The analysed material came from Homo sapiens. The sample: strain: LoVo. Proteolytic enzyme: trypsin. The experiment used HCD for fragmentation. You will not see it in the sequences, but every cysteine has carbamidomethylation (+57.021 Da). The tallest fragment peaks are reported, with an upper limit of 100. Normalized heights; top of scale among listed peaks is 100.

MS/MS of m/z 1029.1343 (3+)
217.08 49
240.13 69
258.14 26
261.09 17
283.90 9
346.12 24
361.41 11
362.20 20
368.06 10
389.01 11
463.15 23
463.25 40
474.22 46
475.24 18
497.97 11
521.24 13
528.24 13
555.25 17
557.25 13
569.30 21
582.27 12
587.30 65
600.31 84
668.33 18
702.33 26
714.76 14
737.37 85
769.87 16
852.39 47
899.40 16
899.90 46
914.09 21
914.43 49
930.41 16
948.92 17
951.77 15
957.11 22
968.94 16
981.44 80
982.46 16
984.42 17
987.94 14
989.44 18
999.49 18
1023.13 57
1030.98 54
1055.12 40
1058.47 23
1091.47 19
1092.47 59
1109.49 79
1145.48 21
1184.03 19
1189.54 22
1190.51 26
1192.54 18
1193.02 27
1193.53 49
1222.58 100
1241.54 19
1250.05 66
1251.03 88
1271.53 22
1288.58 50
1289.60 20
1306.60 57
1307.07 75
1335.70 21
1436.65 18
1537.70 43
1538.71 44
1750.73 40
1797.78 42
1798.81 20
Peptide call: SEEKLDNNQMVMESDILQEDHHTSQK 0.99
Molecular formula: C125H201N37O50S2
Calculated mass: 3084.3764 Da
Mass error: +1.5 ppm
Intensity explained: 66%
Protein match: Telomere-associated protein RIF1 (RIF1, Q5UIP0)
Residues whose order the peaks leave open: S1-E2, M12-E13, S14-D15, S24-K26
Assigned peaks:
ion	m/z
b2	217.08
y2-NH3	258.14
int ME	261.09
b3	346.12
y3	362.20
int MESD	463.15
y4	463.25
b4	474.22
b9-NH3++	521.24
y9++	555.25
b5-H2O	569.30
b5	587.30
y5	600.31
y11++	668.33
b6	702.33
y6	737.37
y7	852.39
y15++	899.40
y23+++	914.09
y23+++ M+1	914.43
b8	930.41
y24+++	957.11
y8	981.44
precursor-H2O+++	1023.13
b9	1058.47
y9-H2O	1091.47
y9-NH3	1092.47
y9	1109.49
y20-NH3++	1184.03
b10	1189.54
y20++	1192.54
y10	1222.58
y21-NH3++	1241.54
y21++	1250.05
b11-NH3	1271.53
b11	1288.58
y22++	1306.60
y13	1537.70
y13 M+1	1538.71
b15	1750.73
y15	1797.78